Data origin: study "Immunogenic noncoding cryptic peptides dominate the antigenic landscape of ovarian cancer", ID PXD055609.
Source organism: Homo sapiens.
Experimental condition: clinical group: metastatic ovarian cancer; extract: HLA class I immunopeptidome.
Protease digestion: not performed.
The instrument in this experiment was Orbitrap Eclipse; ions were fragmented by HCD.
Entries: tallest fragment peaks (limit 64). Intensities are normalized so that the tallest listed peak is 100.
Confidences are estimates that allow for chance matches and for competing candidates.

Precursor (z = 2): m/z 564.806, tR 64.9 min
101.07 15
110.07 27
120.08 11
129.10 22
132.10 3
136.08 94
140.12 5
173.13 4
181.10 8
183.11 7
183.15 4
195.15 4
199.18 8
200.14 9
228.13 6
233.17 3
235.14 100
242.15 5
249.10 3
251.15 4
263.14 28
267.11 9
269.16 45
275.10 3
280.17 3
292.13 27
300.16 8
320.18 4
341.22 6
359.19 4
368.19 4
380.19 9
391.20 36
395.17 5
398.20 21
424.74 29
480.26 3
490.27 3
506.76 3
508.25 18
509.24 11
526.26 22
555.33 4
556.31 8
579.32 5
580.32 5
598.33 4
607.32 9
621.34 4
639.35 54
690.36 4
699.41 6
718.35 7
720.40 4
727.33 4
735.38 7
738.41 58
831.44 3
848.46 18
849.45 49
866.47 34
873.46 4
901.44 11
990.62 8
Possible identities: {"VYQVLQEHL": 0.99}
Modified residues: none
Chemical formula: C52H81N13O15
Intensity explained: 80%
Backbone bonds with an ion: 7 of 8
Source protein: Bone morphogenetic protein 7 (BMP7, P18075)
Position in protein: 194-202
Peak assignments:
101.07 15 immonium Q
110.07 27 immonium H
120.08 11 unassigned
129.10 22 unassigned
132.10 3 y1
136.08 94 immonium Y
140.12 5 unassigned
173.13 4 unassigned
181.10 8 unassigned
183.11 7 unassigned
183.15 4 unassigned
195.15 4 unassigned
199.18 8 unassigned
200.14 9 int(QV-CO)
228.13 6 int(QV)
233.17 3 unassigned
235.14 100 a2
242.15 5 int(LQ)
249.10 3 int(EH-H2O)
251.15 4 y2-H2O
263.14 28 b2
267.11 9 int(EH)
269.16 45 y2
275.10 3 unassigned
280.17 3 unassigned
292.13 27 int(YQ)
300.16 8 unassigned
320.18 4 y5++
341.22 6 int(QVL)
359.19 4 unassigned
368.19 4 unassigned
380.19 9 y3-H2O
391.20 36 b3
395.17 5 int(QEH)
398.20 21 y3
424.74 29 y7-H2O++
480.26 3 unassigned
490.27 3 b4
506.76 3 y8-NH3++
508.25 18 y4-H2O
509.24 11 y4-NH3
526.26 22 y4
555.33 4 unassigned
556.31 8 unassigned
579.32 5 unassigned
580.32 5 unassigned
598.33 4 unassigned
607.32 9 unassigned
621.34 4 y5-H2O
639.35 54 y5
690.36 4 unassigned
699.41 6 unassigned
718.35 7 unassigned
720.40 4 y6-H2O
727.33 4 unassigned
735.38 7 unassigned
738.41 58 y6
831.44 3 unassigned
848.46 18 y7-H2O
849.45 49 y7-NH3
866.47 34 y7
873.46 4 unassigned
901.44 11 unassigned
990.62 8 unassigned